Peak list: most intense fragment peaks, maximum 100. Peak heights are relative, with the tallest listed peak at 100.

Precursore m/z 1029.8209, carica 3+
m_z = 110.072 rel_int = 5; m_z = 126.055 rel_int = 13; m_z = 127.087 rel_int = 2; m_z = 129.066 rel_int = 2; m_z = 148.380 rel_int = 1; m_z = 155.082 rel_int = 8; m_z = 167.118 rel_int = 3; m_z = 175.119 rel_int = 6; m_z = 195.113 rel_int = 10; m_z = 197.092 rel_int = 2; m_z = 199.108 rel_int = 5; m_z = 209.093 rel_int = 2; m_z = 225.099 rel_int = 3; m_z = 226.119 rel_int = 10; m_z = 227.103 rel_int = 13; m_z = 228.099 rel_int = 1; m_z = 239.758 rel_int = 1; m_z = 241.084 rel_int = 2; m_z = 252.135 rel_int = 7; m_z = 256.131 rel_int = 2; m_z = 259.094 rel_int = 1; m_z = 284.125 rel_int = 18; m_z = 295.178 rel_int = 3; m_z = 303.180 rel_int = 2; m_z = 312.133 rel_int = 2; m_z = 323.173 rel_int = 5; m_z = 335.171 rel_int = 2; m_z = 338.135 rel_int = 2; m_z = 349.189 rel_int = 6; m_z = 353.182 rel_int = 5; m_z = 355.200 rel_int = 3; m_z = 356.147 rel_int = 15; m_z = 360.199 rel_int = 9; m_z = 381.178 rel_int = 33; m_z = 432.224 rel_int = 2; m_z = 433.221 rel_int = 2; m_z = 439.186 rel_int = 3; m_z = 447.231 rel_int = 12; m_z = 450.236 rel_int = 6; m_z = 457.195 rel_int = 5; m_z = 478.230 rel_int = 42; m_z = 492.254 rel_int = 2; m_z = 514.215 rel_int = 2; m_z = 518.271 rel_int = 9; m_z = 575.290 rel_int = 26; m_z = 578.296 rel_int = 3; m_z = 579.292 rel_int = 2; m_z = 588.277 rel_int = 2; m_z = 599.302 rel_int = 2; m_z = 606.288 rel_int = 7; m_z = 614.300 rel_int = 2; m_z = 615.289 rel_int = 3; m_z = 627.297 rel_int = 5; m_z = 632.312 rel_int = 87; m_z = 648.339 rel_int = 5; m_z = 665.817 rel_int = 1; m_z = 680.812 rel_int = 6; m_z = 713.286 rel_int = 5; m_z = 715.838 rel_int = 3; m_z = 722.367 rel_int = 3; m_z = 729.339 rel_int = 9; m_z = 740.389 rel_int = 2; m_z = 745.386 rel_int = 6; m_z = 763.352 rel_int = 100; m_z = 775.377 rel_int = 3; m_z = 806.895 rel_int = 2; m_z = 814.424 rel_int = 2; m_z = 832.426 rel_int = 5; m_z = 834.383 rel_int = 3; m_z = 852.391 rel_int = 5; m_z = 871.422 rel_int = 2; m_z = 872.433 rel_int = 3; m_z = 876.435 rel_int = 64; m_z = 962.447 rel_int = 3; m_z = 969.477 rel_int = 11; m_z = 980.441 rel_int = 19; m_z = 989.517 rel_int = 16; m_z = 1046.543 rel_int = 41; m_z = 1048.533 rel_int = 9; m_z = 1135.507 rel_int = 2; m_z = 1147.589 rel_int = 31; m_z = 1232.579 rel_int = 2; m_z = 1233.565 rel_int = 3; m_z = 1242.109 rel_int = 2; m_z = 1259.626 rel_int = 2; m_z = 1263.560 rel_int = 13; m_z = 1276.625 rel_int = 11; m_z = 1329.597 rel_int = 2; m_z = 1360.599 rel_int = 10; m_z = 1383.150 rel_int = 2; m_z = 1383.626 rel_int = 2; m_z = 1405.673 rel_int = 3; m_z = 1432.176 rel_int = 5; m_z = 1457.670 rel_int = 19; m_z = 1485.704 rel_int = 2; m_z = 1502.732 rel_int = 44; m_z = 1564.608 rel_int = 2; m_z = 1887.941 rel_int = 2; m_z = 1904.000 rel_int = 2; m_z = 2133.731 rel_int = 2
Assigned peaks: y1 at 175.119; y3 at 303.180; y4 at 360.199; y5 at 447.231; y6 at 518.271; y7 at 575.290; y8 at 632.312; y9 at 763.352; y10 at 876.435; y11 at 989.517; y12 at 1046.543; y13 at 1147.589; y14 at 1276.625; y15 at 1405.673; y16 at 1502.732; y29^2 at 1383.150; b2 at 129.066; b3 at 226.119; b4 at 323.173; b7 at 606.288; b16 at 1457.670; b16^2 at 729.339; y8-H2O at 614.300; y8-NH3 at 615.289; y16-NH3 at 1485.704; y17-H2O^2 at 806.895; y18-H2O^2 at 871.422; y26-H2O^2 at 1232.579; b7-H2O at 588.277; a4 at 295.178; a7 at 578.296; internal-PG-CO at 127.087; internal-PG at 155.082; internal-PP-CO at 167.118; internal-PP at 195.113; internal-EP-CO at 199.108; internal-EP-H2O at 209.093; internal-SH at 225.099; internal-EP at 227.103; internal-EQ(+0.98)-H2O at 241.084; internal-PPG at 252.135; internal-EQ(+0.98) at 259.094; internal-PGE at 284.125; internal-SHS at 312.133; internal-PEQ(+0.98)-H2O at 338.135; internal-PPPG at 349.189; internal-PGLS at 355.200; internal-PEQ(+0.98) at 356.147; internal-PPGE at 381.178; internal-PEQ(+0.98)T at 457.195; internal-PPPGE at 478.230; internal-PGLSH at 492.254; internal-PEQ(+0.98)TG at 514.215; internal-PGLSHS at 579.292; internal-PEQ(+0.98)TGL at 627.297; imm. H at 110.072
Putative peptide: GAPPPGEPGLSHSGSEQPEQ(+0.98)TGLLMGGASGGAR
Probability: 0.99
Modified residues: deamidation on Q20; Formula: C128H203N39O48S; Calculated monoisotopic mass: 3086.4363 Da; Precursor error: +1.5 ppm; Matched intensity: 80%; Bond coverage: 20 of 32; Source protein: Basal cell adhesion molecule (BCAM, P50895); Location: 586-618; Precursor neutral mass: 3086.441 Da

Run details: The sample was prepared from Homo sapiens. The peptides come from proteins digested with trypsin. Fragmentation mode: HCD.